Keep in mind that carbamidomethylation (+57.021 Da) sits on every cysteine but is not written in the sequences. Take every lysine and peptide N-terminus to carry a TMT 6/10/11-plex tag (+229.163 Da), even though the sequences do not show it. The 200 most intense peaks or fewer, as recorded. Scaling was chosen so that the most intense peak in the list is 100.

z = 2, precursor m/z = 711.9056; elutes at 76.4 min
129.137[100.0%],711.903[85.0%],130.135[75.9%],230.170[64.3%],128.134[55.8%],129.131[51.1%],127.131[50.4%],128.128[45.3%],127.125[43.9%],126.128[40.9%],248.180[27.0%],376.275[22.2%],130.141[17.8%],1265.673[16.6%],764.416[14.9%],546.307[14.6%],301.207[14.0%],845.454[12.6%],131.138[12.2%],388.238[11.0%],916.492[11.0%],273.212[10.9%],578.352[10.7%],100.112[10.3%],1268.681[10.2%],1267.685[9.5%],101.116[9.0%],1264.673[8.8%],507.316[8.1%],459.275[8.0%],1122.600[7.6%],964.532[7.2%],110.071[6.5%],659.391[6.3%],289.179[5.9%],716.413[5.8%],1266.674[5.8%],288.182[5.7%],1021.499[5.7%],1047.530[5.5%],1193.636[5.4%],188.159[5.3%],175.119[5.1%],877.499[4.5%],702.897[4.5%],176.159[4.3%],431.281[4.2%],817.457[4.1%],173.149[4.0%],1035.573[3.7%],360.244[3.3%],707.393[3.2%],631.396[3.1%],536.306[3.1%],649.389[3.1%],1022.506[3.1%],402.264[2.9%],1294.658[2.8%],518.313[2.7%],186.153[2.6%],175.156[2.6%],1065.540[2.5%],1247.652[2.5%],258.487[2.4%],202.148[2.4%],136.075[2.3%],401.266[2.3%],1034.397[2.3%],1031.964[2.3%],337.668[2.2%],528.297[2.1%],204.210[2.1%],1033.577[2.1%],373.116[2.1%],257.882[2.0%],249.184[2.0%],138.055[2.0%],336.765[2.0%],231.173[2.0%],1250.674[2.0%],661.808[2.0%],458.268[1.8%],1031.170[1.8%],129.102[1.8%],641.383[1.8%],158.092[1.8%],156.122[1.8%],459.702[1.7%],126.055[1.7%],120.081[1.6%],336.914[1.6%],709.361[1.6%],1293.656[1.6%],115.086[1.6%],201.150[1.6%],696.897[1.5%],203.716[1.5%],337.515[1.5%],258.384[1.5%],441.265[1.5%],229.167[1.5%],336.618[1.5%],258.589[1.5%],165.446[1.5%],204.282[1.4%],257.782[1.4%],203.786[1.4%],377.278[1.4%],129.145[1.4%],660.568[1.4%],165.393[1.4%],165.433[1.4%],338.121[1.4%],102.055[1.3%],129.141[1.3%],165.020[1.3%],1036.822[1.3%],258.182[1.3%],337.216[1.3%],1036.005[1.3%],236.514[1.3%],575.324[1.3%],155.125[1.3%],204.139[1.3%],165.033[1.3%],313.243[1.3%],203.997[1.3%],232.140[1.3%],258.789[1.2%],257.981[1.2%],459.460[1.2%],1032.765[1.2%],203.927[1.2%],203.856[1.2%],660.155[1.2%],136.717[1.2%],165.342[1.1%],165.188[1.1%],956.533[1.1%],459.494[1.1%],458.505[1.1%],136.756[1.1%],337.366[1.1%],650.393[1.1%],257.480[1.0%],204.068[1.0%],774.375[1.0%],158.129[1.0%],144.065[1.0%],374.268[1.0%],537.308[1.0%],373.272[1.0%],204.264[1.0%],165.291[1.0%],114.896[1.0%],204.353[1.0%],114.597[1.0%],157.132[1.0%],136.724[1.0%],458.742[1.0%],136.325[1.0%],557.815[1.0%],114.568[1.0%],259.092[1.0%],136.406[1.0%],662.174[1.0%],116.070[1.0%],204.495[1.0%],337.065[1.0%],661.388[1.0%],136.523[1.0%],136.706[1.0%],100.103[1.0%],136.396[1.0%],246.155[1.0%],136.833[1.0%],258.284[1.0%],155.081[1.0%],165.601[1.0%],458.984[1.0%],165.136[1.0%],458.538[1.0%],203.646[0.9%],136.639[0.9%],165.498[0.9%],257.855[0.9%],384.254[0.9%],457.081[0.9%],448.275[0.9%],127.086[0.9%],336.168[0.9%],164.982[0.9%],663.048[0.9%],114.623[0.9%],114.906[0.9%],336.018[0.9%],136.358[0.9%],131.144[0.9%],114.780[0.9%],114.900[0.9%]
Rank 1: ASASLGEAMK, very strong
Mass error: +0.9 ppm; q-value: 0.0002; Source protein: Tetratricopeptide repeat protein 28 (Ttc28, Q80XJ3); Taxon: Mus musculus; Precursor neutral mass: 1421.797 Da
Peaks accounted for: 376.28 (y1); 507.32 (y2); 578.35 (y3); 707.39 (y4); 764.42 (y5); 877.50 (y6); 964.53 (y7); 1035.57 (y8); 1122.60 (y9); 301.21 (b1); 388.24 (b2); 459.28 (b3); 546.31 (b4); 659.39 (b5); 716.41 (b6); 845.45 (b7); 916.49 (b8); 1047.53 (b9); 441.27 (b3-H2O); 528.30 (b4-H2O); 641.38 (b5-H2O); 273.21 (a1); 360.24 (a2); 431.28 (a3); 518.31 (a4); 631.40 (a5); 817.46 (a7); 702.90 (parent-H2O^2); 711.90 (parent^2); 102.06 (imm. E); 230.17 (tag ion); 126.13 (tag reporter); 127.13 (tag reporter); 127.13 (tag reporter); 128.13 (tag reporter); 128.13 (tag reporter); 129.13 (tag reporter); 129.14 (tag reporter); 129.14 (tag reporter); 129.15 (tag reporter); 130.14 (tag reporter); 130.14 (tag reporter); 131.14 (tag reporter); 131.14 (tag reporter); 231.17 (tag ion iso1); 377.28 (y1 iso1)

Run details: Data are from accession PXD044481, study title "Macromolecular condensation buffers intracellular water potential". The sample material stems from Mus musculus. Sample conditions: material: primary lung fibroblasts; tmt channels: control, hypoosmotic, hyperosmotic, low temperature, high temperature (duplicates) mixed in one run. Digestion: trypsin. Fragment spectra were generated by HCD and measured on Q Exactive.